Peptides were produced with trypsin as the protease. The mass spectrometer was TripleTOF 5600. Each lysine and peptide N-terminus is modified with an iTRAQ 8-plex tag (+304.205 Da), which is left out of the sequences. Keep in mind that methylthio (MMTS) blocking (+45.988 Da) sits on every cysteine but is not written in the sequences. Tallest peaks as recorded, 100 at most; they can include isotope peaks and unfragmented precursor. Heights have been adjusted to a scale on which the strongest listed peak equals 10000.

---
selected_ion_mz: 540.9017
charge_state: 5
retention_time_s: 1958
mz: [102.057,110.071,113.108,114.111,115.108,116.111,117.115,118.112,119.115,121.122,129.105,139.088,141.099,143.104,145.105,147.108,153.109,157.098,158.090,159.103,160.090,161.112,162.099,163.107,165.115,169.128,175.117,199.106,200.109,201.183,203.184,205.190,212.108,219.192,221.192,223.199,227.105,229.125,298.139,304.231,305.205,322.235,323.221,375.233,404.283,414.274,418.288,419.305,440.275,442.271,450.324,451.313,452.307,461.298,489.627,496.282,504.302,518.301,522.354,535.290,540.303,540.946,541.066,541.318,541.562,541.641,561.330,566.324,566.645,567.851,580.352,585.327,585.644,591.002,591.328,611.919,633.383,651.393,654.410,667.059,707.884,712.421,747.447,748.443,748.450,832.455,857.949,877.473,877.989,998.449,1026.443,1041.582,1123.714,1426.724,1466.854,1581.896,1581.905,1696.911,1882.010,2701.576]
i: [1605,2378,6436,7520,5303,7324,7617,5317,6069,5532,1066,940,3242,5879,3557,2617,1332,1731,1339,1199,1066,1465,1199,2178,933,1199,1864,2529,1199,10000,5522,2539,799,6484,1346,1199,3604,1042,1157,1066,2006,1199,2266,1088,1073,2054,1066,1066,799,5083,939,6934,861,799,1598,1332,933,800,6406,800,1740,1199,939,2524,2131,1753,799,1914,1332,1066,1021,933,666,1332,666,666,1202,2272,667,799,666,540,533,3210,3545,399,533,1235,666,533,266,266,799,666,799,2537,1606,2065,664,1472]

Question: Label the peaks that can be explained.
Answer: 451.313 is y1 | 522.354 is y2 | 651.393 is y3 | 748.450 is y4 | 414.274 is b4²⁺ | 1466.854 is b10 | 489.627 is b10³⁺ | 1581.905 is b11 | 1696.911 is b12 | 566.324 is b12³⁺ | 877.473 is b13²⁺ | 585.327 is b13³⁺ | 1882.010 is b14 | 633.383 is y3-H2O | 654.410 is b3-NH3 | 567.851 is b7-NH3²⁺ | 298.139 is internal APE | 113.108 is tag reporter | 114.111 is tag reporter | 115.108 is tag reporter | 116.111 is tag reporter | 117.115 is tag reporter | 118.112 is tag reporter | 119.115 is tag reporter | 121.122 is tag reporter

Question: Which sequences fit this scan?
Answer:
1. RPLRPQVVTDDDGQAPEAK (very strong, 99%)